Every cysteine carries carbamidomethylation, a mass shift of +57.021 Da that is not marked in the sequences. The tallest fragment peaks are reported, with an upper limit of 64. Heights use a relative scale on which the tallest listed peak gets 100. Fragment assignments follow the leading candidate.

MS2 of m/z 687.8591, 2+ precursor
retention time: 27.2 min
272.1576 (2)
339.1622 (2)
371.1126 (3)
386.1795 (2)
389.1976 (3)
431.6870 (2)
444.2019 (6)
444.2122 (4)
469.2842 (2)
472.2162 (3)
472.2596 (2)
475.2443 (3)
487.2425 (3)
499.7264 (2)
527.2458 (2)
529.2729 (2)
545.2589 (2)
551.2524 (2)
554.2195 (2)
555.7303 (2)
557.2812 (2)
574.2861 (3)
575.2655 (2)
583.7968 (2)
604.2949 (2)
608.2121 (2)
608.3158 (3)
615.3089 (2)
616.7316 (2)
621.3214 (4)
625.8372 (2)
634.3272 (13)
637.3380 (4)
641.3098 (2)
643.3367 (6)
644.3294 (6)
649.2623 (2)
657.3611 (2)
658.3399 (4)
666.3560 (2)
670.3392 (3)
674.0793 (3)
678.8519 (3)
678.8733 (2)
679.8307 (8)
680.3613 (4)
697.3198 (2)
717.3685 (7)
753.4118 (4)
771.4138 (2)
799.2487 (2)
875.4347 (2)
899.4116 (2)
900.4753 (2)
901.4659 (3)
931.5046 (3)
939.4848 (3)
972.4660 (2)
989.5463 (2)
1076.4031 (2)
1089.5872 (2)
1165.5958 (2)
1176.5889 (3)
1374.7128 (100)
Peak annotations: {"y_5": 475.2443, "y_6": 604.2949, "y_7": 717.3685, "y_9": 931.5046, "y_11": 1089.5872, "y_12": 1176.5889, "y_13++": 637.3380, "b_5": 444.2122, "b_6": 545.2589, "b_7": 658.3399, "b_8": 771.4138, "b_9": 900.4753, "b_13++": 643.3367, "y_3-NH3": 272.1576, "b_4-H2O": 339.1622, "b_6-H2O": 527.2458, "b_8-H2O": 753.4118, "b_10-H2O": 939.4848, "b_13-H2O++": 634.3272, "precursor-H2O++": 678.8519, "precursor": 1374.7128}
Best match: TPSASTLIEGEKAA (near certain, 99%)
Calculated mass: 1373.7038 Da
Error: -0.1 ppm
Backbone bonds with an ion: 9 of 13
From protein: Small heat shock protein (CCNA_02341, A0A0H3CAF1)
Species: Caulobacter vibrioides
Observed mass: 1373.704 Da
Order not shown by the fragments: A4-S5, G10-A13

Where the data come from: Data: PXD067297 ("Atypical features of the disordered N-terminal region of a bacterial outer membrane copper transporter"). Species: Caulobacter vibrioides NA1000. Proteins were proteolysed with trypsin. Measured on timsTOF Pro.